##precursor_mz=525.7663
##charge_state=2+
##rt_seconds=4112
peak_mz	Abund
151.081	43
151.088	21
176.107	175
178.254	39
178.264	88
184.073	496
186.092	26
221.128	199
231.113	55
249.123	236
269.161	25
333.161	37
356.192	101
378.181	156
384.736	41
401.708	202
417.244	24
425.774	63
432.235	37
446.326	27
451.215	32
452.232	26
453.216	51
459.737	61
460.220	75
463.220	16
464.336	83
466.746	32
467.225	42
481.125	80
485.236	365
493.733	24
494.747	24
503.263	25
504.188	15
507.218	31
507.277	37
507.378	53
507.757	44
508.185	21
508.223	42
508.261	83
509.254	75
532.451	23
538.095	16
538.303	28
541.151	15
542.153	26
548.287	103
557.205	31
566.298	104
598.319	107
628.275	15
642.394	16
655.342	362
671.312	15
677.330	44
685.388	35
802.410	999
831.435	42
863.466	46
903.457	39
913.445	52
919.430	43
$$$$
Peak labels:
- y2, 269.161
- y3, 356.192
- y4, 485.236
- y5, 598.319
- y6, 655.342
- y7, 802.410
- y7++, 401.708
- y8, 903.457
- y8++, 452.232
- b2, 249.123
- b4, 453.216
- b5, 566.298
- b8, 919.430
- b8++, 460.220
- y4-H2O, 467.225
- b2-H2O, 231.113
- b3-H2O, 378.181
- b5-H2O, 548.287
- b6-H2O, 677.330
- b8-H2O++, 451.215
- a2, 221.128
- a5, 538.303
Assignment: FTFGIESHI
Estimated probability: 99%
Could also be: none
Mods: none
Calculated monoisotopic mass: 1049.5182 Da
Bonds covered: 8 of 8
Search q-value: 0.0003
Neutral mass: 1049.518 Da
Residues whose order the peaks leave open: none

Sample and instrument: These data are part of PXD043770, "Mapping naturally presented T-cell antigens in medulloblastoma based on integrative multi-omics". The sample was prepared from Homo sapiens. Immunopeptidomics atlas of medulloblastoma: HLA class I and class II peptides were immunoprecipitated from tumors of patients and sequenced by LC-MS/MS to find tumor-associated antigens, compared against a benign immunopeptidome database and integrated with transcriptomic and epigenetic data. Each tumor gives HLA class I and, for some, class II eluates, often with repeated injections. Experimental condition: material: brain tumor tissue; clinical group: medulloblastoma; extract: HLA class I immunoprecipitation (W6/32). The analysis was done without digesting the sample with a protease. Run on Orbitrap Fusion Lumos, fragmented with CID.